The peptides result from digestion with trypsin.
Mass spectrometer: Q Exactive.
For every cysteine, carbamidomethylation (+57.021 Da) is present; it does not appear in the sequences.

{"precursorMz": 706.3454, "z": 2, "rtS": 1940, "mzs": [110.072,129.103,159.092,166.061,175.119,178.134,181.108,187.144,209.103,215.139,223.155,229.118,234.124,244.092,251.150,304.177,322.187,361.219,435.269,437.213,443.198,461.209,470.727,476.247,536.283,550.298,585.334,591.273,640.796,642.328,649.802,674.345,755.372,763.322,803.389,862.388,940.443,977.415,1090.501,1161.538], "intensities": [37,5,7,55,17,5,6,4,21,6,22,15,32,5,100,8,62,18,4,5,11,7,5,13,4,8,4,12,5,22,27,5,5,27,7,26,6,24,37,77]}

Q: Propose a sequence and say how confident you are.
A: IHALDVGDDDSVR
ID confidence: 0.99
Could also be: n/a

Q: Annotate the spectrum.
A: 110.072 is imm(H), 175.119 is y(1), 181.108 is internal HA-CO, 209.103 is internal HA, 223.155 is a(2), 229.118 is internal LD, 251.150 is b(2), 304.177 is b(3)-H2O, 322.187 is b(3), 361.219 is y(3), 435.269 is b(4), 437.213 is internal HALD, 476.247 is y(4), 550.298 is b(5), 591.273 is y(5), 640.796 is y(12)-H2O++, 649.802 is y(12)++, 763.322 is y(7), 862.388 is y(8), 977.415 is y(9), 1090.501 is y(10), 1161.538 is y(11)

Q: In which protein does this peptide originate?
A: CsgA protein (csgA, Q1DCS2), residues 53 to 65.

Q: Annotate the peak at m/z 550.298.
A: The peak at m/z 550.298 is the ion b(5), which here means the first 5 residues (IHALD), charge 1+.